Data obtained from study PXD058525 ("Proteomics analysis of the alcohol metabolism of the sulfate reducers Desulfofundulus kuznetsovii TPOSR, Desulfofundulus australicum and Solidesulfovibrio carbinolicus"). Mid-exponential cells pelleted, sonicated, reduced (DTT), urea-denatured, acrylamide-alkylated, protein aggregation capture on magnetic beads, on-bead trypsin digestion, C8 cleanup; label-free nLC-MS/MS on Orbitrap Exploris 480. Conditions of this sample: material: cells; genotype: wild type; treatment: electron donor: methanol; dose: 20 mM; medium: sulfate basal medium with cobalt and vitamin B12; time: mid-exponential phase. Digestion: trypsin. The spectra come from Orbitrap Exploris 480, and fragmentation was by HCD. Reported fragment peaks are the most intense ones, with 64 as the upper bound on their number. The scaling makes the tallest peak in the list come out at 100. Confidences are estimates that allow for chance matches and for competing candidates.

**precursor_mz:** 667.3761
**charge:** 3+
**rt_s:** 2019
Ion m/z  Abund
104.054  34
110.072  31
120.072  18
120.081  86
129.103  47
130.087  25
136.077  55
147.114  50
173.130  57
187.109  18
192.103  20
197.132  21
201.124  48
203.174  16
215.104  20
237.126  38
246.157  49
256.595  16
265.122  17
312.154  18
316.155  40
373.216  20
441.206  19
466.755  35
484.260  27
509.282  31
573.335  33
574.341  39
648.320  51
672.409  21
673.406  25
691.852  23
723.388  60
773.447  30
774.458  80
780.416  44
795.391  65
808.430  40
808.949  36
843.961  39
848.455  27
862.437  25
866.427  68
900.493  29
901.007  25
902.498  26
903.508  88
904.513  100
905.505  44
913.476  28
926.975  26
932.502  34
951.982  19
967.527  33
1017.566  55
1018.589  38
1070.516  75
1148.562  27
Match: SILAGLGGGELETVSLRAEK, probable
Calculated mass: 1999.0950 Da; Precursor mass error: +5.7 ppm; Matched intensity: 19%; Bond coverage: 6 of 19; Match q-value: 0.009; Protein match: Uncharacterized protein (C3Y92_18575, A0A4P6HPU7); Protein positions: 51-70
Annotation: 723.39: y14^2, 173.13: a2, 147.11: y1, 201.12: b2, 129.10: y1-H2O, 808.43: y16^2, 843.96: y17^2, 573.34: y10^2, 900.49: y18^2, 130.09: y1-NH3
Probable co-eluting peptide: YTGFAFGMGVER (2+, m/z 667.82): 265.12: b2, 648.32: y6, 795.39: y7, 866.43: y8, 1070.52: y10